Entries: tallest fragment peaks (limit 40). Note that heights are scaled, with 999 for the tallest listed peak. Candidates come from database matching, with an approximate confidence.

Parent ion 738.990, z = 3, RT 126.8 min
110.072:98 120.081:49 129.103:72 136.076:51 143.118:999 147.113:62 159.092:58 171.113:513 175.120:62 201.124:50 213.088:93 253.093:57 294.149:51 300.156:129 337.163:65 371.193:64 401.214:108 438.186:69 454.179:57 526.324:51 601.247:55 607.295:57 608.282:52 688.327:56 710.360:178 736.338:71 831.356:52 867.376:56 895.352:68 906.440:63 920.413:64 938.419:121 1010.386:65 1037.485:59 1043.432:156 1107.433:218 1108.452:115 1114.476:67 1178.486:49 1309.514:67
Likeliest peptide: AVEAAQAHQMAPDM[Oxidation]FYC[Carbamidomethyl]MK [0.60]; or AVEAAQAHQMAPDMFYC[Carbamidomethyl]M[Oxidation]K [0.40]
The fragments leave the site open.
Species: Homo sapiens | Neutral mass: 2213.948 Da
Assignments for the leading candidate: 147.113 -> y1, 438.186 -> y3, 601.247 -> y4, 895.352 -> y6, 1010.386 -> y7, 1107.433 -> y8, 1309.514 -> y10, 171.113 -> b2, 300.156 -> b3, 371.193 -> b4, 906.440 -> b9, 1037.485 -> b10, 129.103 -> y1-H2O, 831.356 -> y6-CH4SO, 1043.432 -> y8-CH4SO, 1114.476 -> y9-CH4SO, 143.118 -> a2, 213.088 -> int. PD, 337.163 -> int. QAH, 110.072 -> imm H, 120.081 -> imm F, 136.076 -> imm Y

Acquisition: Source species: Homo sapiens. Conditions of this sample: strain: HEK293T; material: cells; method: Q Exactive, data-dependent MS/MS. The protein sample was treated with trypsin for digestion. The experiment used HCD for fragmentation.